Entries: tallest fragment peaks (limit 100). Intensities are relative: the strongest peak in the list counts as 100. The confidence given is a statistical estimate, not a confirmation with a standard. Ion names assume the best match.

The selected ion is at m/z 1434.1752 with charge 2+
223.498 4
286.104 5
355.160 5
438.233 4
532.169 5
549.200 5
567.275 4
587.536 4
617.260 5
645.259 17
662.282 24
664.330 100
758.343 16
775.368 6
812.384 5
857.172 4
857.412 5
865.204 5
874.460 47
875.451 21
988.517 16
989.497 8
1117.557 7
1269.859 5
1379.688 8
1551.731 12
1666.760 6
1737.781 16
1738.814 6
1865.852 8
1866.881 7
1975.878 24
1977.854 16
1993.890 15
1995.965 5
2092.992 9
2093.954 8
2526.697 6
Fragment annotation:
mz,ion
438.233,y3 +QYK
567.275,y4 +E
664.330,y5 +P
874.460,y7 +PL
988.517,y8 +N
1117.557,y9 +E
1379.688,y11 +YV
1551.731,y13 +GD
1666.760,y14 +D
1737.781,y15 +A
1865.852,y16 +Q
2092.992,y18 +VQ
549.200,b5
662.282,b6 +I
775.368,b7 +L
1993.890,b18
286.104,b3-18
532.169,b5-17
645.259,b6-17
758.343,b7-17
857.412,b8-17
1975.878,b18-18
355.160,int PEQ
Leading candidate: SSEMNILVQQADGDYVENPLPEQYK
Confidence: 0.99
Chemical formula: C124H191N31O45S | Monoisotopic mass: 2866.3331 Da | Precursor error: +1.0 ppm | Bonds covered: 14 of 24 | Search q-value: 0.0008 | Protein: Adenylyl cyclase-associated protein (NEMVEDRAFT_v1g161560, A7RQH5) | Location: 422-446 | Organism: Nematostella vectensis | Stretches of unproven order: S1-N5, V8-Q9, G13-D14, Y15-V16, P19-L20, Q23-K25

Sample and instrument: This one is from Nematostella vectensis. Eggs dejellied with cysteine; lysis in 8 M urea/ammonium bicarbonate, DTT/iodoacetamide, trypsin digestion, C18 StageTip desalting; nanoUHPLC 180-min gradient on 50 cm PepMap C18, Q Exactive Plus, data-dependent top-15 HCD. The peptides come from proteins digested with trypsin. Note that fragments of known charge are reported as if singly charged.